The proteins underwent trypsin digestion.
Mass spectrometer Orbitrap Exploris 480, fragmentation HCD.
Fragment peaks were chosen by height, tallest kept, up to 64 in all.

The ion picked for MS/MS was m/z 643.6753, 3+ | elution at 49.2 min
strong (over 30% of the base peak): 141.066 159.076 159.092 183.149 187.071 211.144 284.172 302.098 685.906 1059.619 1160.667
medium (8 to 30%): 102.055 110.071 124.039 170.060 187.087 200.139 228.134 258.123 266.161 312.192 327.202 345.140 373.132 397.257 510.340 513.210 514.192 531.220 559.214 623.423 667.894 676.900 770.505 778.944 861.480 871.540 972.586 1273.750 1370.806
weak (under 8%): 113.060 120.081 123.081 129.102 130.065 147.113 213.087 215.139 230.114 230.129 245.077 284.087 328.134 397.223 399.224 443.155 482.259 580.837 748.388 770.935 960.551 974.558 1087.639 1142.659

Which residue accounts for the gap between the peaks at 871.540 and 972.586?
gap=101.046; residue=threonine (T); residue mass=101.048

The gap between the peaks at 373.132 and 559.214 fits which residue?
Gap 186.082: tryptophan (W), residue mass 186.079.

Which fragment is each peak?
102.06 imm E, 110.07 imm H, 120.08 imm F, 129.10 y1-H2O, 147.11 y1, 159.08 a2, 159.09 imm W, 183.15 internal PI-CO, 187.07 b2, 211.14 internal PI, 215.14 internal IT, 230.13 internal AW-CO, 245.08 internal ED, 258.12 internal AW, 266.16 y2-H2O, 284.09 b3-H2O, 284.17 y2, 302.10 b3, 312.19 internal PIT, 345.14 a4, 373.13 b4, 397.22 internal WPI, 397.26 y3, 399.22 internal PITS, 510.34 y4, 531.22 a5, 559.21 b5, 580.84 y10^2+, 623.42 y5, 676.90 y12-H2O^2+, 685.91 y12^2+, 778.94 y13^2+, 871.54 y7, 972.59 y8, 1059.62 y9, 1142.66 y10-H2O, 1160.67 y10, 1273.75 y11, 1370.81 y12

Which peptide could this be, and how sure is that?
GEDAWPITSTTFILIHK (99%)